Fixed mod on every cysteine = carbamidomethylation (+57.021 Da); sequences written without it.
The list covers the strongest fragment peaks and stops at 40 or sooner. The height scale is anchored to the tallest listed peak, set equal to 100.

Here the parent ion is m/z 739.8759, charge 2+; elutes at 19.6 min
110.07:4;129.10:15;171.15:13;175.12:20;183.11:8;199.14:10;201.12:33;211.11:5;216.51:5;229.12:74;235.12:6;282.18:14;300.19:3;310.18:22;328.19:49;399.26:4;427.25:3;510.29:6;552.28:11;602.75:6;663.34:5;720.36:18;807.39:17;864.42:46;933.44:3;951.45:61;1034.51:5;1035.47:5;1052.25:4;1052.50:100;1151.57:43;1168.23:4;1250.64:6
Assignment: EVVVTSGSGGTTTGAR
Certainty: 0.99
Lower-ranked matches: none found
Modified residues: none | Precursor error: -0.0 ppm | Matched intensity: 87% | Backbone bonds with an ion: 9 of 15 | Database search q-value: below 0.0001 | Species: Frankia alni | Precursor neutral mass: 1477.737 Da | Order not fixed by the main ion series: E1-V2, G10-A15
Peaks accounted for: {"internal-VV-CO": 171.15, "y1": 175.12, "internal-VV": 199.14, "a2": 201.12, "b2-H2O": 211.11, "b2": 229.12, "a3": 300.19, "b3-H2O": 310.18, "b3": 328.19, "a4": 399.26, "b4": 427.25, "b5-H2O": 510.29, "y7": 663.34, "y8": 720.36, "y9": 807.39, "y10": 864.42, "y11-H2O": 933.44, "y11": 951.45, "y12-NH3": 1035.47, "y12": 1052.50, "y13": 1151.57, "y14": 1250.64}

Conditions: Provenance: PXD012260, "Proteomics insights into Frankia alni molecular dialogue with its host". In terms of species, the sample is from Frankia alni ACN14a. Proteins were cut into peptides with trypsin. Data were collected on Q Exactive.